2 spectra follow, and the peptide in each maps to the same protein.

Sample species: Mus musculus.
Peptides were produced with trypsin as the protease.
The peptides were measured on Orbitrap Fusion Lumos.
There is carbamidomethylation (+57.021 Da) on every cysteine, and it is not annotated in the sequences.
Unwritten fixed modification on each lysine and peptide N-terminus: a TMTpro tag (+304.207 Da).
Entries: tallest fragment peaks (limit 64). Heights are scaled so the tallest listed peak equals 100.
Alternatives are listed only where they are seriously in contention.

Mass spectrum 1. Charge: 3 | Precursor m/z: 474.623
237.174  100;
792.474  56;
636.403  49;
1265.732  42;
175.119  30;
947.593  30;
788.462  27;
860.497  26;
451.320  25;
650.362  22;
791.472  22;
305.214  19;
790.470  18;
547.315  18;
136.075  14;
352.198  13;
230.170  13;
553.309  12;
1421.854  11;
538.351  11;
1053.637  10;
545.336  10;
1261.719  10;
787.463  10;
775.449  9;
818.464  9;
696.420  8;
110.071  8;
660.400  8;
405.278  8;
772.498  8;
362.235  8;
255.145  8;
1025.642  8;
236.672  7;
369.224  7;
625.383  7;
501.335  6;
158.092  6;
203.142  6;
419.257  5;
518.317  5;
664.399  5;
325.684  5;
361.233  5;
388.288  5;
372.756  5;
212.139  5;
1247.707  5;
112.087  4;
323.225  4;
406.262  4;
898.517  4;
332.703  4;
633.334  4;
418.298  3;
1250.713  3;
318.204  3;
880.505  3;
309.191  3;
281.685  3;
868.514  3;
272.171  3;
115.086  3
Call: TRPLPPSPPR
Reliability: firm
Not ruled out: nothing close
Assigned peaks:
* 175.119 = y1
* 272.171 = y2
* 369.224 = y3
* 553.309 = y5
* 650.362 = y6
* 325.684 = y6^2
* 860.497 = y8
* 406.262 = b1
* 281.685 = b2^2
* 772.498 = b4
* 1053.637 = b7
* 158.092 = y1-NH3
* 255.145 = y2-NH3
* 352.198 = y3-NH3
* 633.334 = y6-NH3
* 545.336 = b2-NH3
* 518.317 = b7-H2O^2
* 1025.642 = a7
* 1421.854 = prec
* 112.087 = immonium R-NH3
* 305.214 = tag ion

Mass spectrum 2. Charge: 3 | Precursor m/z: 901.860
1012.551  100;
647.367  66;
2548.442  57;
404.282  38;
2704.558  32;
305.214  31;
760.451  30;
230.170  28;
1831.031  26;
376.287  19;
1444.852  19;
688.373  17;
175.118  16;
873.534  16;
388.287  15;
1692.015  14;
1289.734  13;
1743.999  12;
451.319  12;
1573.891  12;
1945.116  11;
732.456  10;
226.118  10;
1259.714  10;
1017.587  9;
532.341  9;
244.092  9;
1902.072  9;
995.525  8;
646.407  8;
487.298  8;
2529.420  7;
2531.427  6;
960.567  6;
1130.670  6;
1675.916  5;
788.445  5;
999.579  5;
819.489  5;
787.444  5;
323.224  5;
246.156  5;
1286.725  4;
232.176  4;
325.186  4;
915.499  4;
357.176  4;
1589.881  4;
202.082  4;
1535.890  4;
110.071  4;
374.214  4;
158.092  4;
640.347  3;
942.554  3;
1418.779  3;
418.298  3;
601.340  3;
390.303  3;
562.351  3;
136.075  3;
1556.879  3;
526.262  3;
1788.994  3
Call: VQDILSGIEKPQVSNIQAR
Reliability: firm
Not ruled out: nothing close
Assigned peaks:
* 175.118 = y1
* 246.156 = y2
* 374.214 = y3
* 487.298 = y4
* 601.340 = y5
* 688.373 = y6
* 787.444 = y7
* 915.499 = y8
* 1012.551 = y9
* 1444.852 = y10
* 1573.891 = y11
* 1743.999 = y13
* 1831.031 = y14
* 404.282 = b1
* 532.341 = b2
* 647.367 = b3
* 760.451 = b4
* 873.534 = b5
* 960.567 = b6
* 1017.587 = b7
* 1130.670 = b8
* 1259.714 = b9
* 1692.015 = b10
* 158.092 = y1-NH3
* 995.525 = y9-NH3
* 1556.879 = y11-NH3
* 942.554 = b6-H2O
* 999.579 = b7-H2O
* 376.287 = a1
* 732.456 = a4
* 202.082 = internal SN
* 226.118 = internal PQ
* 244.092 = internal QD
* 325.186 = internal PQV
* 357.176 = internal QDI
* 526.262 = internal PQVSN
* 562.351 = internal EK
* 305.214 = tag ion

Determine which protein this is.
Fibronectin type III domain-containing protein 3B (Fndc3b, Q6NWW9).

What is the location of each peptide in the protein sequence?
VQDILSGIEKPQVSNIQAR (275-293), TRPLPPSPPR (957-966).

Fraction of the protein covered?
2% (29 of 1207 residues).